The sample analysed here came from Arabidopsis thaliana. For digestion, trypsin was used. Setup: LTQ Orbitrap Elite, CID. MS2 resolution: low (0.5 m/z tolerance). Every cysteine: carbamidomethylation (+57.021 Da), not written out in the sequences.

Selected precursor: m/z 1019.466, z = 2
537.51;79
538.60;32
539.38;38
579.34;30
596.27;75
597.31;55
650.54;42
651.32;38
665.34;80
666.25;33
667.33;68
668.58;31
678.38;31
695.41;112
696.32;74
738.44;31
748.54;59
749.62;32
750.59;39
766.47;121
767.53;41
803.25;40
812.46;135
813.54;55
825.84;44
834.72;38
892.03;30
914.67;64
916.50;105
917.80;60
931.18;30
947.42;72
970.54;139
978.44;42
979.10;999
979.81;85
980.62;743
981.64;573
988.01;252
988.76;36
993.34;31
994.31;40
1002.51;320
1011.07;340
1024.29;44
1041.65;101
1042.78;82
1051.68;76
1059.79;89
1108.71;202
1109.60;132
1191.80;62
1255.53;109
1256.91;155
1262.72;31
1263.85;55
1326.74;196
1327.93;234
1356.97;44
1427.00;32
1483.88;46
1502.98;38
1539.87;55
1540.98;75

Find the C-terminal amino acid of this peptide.
Arginine, i.e. R.

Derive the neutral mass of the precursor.
Taking the proton mass 1.00728 off the m/z and then multiplying by 2 gives 2036.917 Da.

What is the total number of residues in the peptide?
It has 20 residues.

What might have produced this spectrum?
QQNQGGVAM(+15.99)GAPAFQGGM(+15.99)TR (secure, 99%)

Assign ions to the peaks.
y9	980.62
y9 isotope	981.64
y11	1108.71
y13	1326.74
b10-NH3	970.54
y7	812.46
y11 isotope	1109.60
b8-NH3	766.47
b7-NH3	695.41
y12	1255.53
b11-NH3	1041.65
b11-NH3 isotope	1042.78
y6	665.34
y5	537.51
y10	1051.68
b16-H2O	1540.98
b6-NH3	596.27
y7 isotope	813.54
y16	1539.87
b15-H2O	1483.88
b8-NH3 isotope	767.53
b5-NH3	539.38
y17++	834.72
y6 isotope	666.25
y5 isotope	538.60

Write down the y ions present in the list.
y5, y6, y7, y9, y10, y11, y12, y13, y16 and y17.

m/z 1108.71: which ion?
The m/z 1108.71 peak is y11, meaning the last 11 residues (GAPAFQGGMTR), charge 1+.

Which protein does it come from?
Protein PLANT CADMIUM RESISTANCE 1 (PCR1, Q9LQU2), residues 132 to 151; it is shared, with other genes numbering 2.

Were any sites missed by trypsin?
Zero.